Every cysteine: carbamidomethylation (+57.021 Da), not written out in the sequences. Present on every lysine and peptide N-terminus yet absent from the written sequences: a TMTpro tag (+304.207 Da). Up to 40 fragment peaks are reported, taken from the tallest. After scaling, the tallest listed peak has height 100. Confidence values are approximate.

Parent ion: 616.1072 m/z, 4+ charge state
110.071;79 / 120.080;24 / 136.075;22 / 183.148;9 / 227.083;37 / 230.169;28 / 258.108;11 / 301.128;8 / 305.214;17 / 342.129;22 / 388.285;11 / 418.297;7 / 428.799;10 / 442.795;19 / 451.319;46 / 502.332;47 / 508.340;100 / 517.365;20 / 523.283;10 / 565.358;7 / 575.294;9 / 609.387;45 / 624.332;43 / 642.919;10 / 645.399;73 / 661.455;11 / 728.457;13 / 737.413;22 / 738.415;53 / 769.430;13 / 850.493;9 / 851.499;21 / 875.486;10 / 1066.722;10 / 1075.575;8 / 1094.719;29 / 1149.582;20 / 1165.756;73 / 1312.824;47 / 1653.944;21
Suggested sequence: KFPLAFPEDYHGK, secure
Formula: C99[13C]21H180N20[15N]6O28
Precursor mass error: +0.4 ppm
Explained intensity: 58%
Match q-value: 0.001
Measured neutral mass: 2460.400 Da
Peak labels:
y2+	508.340
immonium H	110.071
b5+	1165.756
y3+	645.399
b6+	1312.824
y1+	451.319
b4+	1094.719
immonium F	120.080
int(PED)	342.129
immonium Y	136.075
b9+	1653.944
y7+	1149.582
b2++	442.795
cleaved tag	305.214
a4+	1066.722
y7++	575.294
int(YH)	301.128

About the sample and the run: The protease used was trypsin. Run on Orbitrap Exploris 480. Fragment peaks have been charge-reduced to 1+ wherever their charge could be determined.